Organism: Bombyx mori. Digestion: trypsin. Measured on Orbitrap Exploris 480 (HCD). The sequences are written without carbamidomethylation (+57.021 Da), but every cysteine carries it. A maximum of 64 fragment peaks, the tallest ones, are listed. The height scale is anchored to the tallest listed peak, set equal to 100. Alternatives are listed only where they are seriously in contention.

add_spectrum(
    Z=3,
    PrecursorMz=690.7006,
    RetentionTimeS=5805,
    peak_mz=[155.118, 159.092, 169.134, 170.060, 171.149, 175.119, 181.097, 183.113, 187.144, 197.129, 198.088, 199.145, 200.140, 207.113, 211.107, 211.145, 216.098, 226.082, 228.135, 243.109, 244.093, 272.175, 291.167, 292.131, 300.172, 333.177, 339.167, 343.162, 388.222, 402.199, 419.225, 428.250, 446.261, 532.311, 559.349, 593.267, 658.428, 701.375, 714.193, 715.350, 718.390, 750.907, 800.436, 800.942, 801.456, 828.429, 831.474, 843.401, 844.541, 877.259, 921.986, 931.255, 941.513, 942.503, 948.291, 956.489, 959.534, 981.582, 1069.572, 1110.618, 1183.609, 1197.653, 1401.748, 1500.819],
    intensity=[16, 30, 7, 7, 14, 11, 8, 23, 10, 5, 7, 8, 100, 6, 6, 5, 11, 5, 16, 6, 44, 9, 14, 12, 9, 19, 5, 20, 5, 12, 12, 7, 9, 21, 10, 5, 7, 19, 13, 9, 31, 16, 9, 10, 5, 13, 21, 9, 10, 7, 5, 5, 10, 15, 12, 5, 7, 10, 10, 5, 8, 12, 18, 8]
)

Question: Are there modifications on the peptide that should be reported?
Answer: Yes, report deamidation on N3.

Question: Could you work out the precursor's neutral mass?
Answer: Computed: 2069.080 Da. Method: (m/z − 1.00728) × 3.

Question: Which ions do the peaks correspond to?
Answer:
mz,ion
333.177,y3+
446.261,y4+
559.349,y5+
981.582,y9+
1110.618,y10+
1197.653,y11+
1401.748,y13+
701.375,y13++
1500.819,y14+
750.907,y14++
800.436,y15++
921.986,y17++
228.135,b2+
343.162,b3+
428.250,y4-H2O+
211.107,b2-NH3+
200.140,a2+
292.131,internal GFS
800.942,y15++ M+1

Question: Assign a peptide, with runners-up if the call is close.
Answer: NLN[Deamidated]QVVGFSEHSVVLLGEK 98%

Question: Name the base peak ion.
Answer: The ion observed at m/z 200.140 is a2+. It represents the first 2 residues (NL), charge 1+, minus CO.